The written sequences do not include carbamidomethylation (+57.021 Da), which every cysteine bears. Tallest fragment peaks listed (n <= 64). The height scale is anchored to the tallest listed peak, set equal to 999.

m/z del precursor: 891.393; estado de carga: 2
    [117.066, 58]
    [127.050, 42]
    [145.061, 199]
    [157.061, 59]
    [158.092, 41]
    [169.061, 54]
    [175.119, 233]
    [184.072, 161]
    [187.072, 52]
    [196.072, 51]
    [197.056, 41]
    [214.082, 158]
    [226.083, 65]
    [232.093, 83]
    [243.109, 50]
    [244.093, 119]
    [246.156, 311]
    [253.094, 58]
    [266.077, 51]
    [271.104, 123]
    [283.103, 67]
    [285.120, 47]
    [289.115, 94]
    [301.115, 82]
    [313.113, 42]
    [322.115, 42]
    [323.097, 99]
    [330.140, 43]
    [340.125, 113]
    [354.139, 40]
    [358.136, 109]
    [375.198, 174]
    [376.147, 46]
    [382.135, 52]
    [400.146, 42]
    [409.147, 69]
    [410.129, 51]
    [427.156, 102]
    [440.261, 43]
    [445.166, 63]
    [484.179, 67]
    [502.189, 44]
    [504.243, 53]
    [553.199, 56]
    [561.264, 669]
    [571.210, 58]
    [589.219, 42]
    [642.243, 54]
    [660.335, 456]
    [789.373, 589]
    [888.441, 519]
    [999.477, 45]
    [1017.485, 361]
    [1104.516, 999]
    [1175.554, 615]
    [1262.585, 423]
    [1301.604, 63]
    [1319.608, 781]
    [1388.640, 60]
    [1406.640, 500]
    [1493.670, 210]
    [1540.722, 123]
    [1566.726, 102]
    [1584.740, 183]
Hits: {"GSGSSSGSASEVEVGEEAR": 0.99}
Calculated monoisotopic mass: 1780.7711 Da
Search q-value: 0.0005
Annotated peaks:
| m/z | ion |
|---|---|
| 1104.516 | y10+ |
| 1319.608 | y13+ |
| 561.264 | y5+ |
| 1175.554 | y11+ |
| 789.373 | y7+ |
| 888.441 | y8+ |
| 1406.640 | y14+ |
| 660.335 | y6+ |
| 1262.585 | y12+ |
| 1017.485 | y9+ |
| 246.156 | y2+ |
| 175.119 | y1+ |
| 1493.670 | y15+ |
| 145.061 | b2+ |
| 375.198 | y3+ |
| 184.072 | b3-H2O+ |
| 214.082 | SGS-H2O internal |
| 271.104 | b4-H2O+ |
| 358.136 | b5-H2O+ |
| 289.115 | b4+ |
| 232.093 | SGS internal |
| 1301.604 | y13-H2O+ |
| 445.166 | b6-H2O+ |
| 1388.640 | y14-H2O+ |
| 117.066 | a2+ |
| 169.061 | GE-H2O internal |
| 504.243 | y4+ |
| 187.072 | GE internal |
| 376.147 | b5+ |
| 999.477 | y9-H2O+ |
| 502.189 | b7-H2O+ |
| 589.219 | b8-H2O+ |
| 127.050 | b2-H2O+ |
| 158.092 | y1-NH3+ |

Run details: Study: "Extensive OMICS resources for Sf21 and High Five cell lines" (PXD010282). Organisms in this study: Spodoptera frugiperda and Trichoplusia ni. Experimental condition: strain: Sf21; material: cells; extract: tryptic peptides, high pH reversed-phase prefractionated; method: MaxQuant Andromeda peak list, HCD FTMS. Protein cleavage by trypsin. Multiply charged fragments may be listed at their singly charged m/z, since the data were charge-deconvoluted.